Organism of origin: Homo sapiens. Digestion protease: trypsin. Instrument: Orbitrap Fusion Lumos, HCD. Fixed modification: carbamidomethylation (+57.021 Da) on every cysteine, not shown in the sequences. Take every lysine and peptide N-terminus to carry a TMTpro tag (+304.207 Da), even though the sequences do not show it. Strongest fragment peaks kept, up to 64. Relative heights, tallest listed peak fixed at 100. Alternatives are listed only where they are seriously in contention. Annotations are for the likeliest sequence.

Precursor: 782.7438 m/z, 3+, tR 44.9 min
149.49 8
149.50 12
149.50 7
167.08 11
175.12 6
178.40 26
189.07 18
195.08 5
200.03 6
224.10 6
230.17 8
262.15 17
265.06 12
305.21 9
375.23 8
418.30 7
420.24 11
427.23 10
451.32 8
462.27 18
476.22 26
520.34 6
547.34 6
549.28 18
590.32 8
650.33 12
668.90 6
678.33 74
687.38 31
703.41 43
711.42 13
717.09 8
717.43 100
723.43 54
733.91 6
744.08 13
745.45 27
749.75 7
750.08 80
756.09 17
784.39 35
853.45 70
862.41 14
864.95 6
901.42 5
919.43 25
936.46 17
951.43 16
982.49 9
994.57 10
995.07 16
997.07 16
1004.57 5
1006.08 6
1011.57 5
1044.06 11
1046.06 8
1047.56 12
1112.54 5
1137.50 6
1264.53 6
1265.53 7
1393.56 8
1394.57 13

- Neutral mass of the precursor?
  With 1.00728 as the proton mass, (m/z − 1.00728) × 3 = 2345.210 Da.

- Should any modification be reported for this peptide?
  Yes. Modification(s): phosphorylation on S7 and phosphorylation on S10.

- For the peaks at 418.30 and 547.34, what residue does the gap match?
  Difference 129.04, in line with glutamate (E) (residue mass 129.04).

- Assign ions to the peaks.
  451.32 y1 +K
418.30 b1 +I
547.34 b2 +E
668.90 b6²⁺
864.95 b9²⁺ +S(+79.97)PQ
520.34 y2-H3PO4
745.45 y4-H3PO4
703.41 b7-H3PO4²⁺
750.08 p-H3PO4³⁺
305.21 cleaved tag

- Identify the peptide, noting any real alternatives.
  IEVKEES(+79.97)PQS(+79.97)K (99%)

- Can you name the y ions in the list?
  y1.

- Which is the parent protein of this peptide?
  Protein 4.1 (EPB41, P11171), residues 182 to 192.

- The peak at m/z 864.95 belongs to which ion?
  m/z 864.95 is assigned as b9²⁺, that is, the first 9 residues (IEVKEESPQ), charge 2+.